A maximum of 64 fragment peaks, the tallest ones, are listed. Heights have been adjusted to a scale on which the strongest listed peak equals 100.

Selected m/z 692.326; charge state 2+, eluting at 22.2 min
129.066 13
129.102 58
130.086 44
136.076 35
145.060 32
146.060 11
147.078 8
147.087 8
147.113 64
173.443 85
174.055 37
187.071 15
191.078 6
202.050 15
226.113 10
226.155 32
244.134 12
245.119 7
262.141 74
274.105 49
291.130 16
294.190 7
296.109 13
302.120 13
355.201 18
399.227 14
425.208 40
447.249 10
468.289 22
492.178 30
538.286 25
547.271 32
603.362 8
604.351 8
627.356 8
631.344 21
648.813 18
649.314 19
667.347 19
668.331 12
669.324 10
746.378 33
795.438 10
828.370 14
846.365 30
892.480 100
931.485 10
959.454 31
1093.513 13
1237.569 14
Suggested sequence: SGEW(diox)PKEIYDK (probable, 90%)
PTMs: dioxidation on W4
Formula: C62H90N14O22
Calculated monoisotopic mass: 1382.6354 Da
Bond coverage: 9 of 10
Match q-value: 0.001
Neutral mass: 1382.637 Da
What each peak is: y1-H2O at 129.102; y1-NH3 at 130.086; imm. Y at 136.076; b2 at 145.060; y1 at 147.113; int GE at 187.071; int PK at 226.155; y2 at 262.141; b3 at 274.105; int PKE at 355.201; y3 at 425.208; b4 at 492.178; y4 at 538.286; y8-NH3(2+) at 547.271; int PKEIY at 631.344; y10(2+) at 648.813; y5-H2O at 649.314; int PKEIYD at 746.378; y6 at 795.438; b7 at 846.365; y7 at 892.480; b8 at 959.454; y8-NH3 at 1093.513

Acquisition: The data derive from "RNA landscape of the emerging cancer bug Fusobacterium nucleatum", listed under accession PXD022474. The sample was sourced from Fusobacterium nucleatum subsp. nucleatum ATCC 23726. Sample details: strain: ATCC 23726. For digestion, trypsin was used. Spectra were acquired by HCD fragmentation; the instrument was Orbitrap Fusion.